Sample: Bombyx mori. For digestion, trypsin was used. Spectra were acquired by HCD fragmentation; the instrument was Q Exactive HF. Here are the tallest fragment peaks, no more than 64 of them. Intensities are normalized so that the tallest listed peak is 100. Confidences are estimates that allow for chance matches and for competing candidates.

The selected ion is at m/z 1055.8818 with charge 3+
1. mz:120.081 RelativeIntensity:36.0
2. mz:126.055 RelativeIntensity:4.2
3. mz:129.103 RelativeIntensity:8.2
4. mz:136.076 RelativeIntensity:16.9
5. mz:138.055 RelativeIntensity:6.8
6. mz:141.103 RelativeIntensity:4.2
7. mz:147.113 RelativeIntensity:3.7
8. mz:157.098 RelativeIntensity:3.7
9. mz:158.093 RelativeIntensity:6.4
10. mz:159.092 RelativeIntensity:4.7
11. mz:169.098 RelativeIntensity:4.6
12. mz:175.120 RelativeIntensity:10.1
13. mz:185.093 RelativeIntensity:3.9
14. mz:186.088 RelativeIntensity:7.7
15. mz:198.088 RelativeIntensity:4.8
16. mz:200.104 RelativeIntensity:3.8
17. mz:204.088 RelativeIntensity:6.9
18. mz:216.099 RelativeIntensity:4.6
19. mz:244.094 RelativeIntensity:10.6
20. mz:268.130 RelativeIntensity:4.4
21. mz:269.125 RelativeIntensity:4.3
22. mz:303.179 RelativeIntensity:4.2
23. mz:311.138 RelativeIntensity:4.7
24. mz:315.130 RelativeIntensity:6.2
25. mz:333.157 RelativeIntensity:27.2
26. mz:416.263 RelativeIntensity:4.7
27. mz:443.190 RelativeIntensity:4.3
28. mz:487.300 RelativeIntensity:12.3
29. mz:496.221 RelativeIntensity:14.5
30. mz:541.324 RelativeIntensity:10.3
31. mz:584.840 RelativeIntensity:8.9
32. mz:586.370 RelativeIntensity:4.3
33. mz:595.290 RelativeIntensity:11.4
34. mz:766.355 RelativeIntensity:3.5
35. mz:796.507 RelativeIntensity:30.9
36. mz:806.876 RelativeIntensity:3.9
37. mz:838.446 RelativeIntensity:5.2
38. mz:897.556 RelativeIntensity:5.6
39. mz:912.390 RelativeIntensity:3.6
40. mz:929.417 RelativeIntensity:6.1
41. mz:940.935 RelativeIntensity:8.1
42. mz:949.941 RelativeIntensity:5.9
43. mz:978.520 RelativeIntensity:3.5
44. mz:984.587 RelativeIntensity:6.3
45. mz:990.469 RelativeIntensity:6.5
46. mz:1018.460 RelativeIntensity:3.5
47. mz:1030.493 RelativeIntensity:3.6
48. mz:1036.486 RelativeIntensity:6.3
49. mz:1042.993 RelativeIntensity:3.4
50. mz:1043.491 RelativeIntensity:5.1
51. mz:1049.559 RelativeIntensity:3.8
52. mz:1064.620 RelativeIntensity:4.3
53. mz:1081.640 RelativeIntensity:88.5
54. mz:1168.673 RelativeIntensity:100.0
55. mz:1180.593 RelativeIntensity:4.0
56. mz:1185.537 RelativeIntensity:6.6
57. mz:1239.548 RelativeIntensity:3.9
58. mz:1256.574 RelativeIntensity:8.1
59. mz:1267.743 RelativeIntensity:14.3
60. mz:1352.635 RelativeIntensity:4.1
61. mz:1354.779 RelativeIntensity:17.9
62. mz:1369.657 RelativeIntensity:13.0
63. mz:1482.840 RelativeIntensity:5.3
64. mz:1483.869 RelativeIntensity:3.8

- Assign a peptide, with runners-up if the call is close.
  {"NAFYVGNYQQAINEAQSVSPSTPLVALQR": "99%"}

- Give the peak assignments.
  175.120 y1
303.179 y2
416.263 y3
487.300 y4
586.370 y5
796.507 y7
897.556 y8
984.587 y9
1081.640 y10
541.324 y10²⁺
1168.673 y11
584.840 y11²⁺
1267.743 y12
1354.779 y13
1482.840 y14
186.088 b2
333.157 b3
496.221 b4
595.290 b5
766.355 b7
929.417 b8
1185.537 b10
1256.574 b11
1369.657 b12
1064.620 y10-NH3
912.390 b8-NH3
1239.548 b11-NH3
1352.635 b12-NH3
158.093 a2
129.103 int. VG-CO
157.098 int. VG
185.093 int. SP
198.088 int. QS-H2O
200.104 int. QA
216.099 int. QS
244.094 int. NE
311.138 int. FY
315.130 int. NEA
443.190 int. NEAQ
120.081 Imm-F
136.076 Imm-Y

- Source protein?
  Coatomer subunit epsilon (COPE, D2Y4R6), residues 16 to 44.

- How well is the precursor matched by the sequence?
  Theoretical m/z 1055.8703; mass error +10.9 ppm.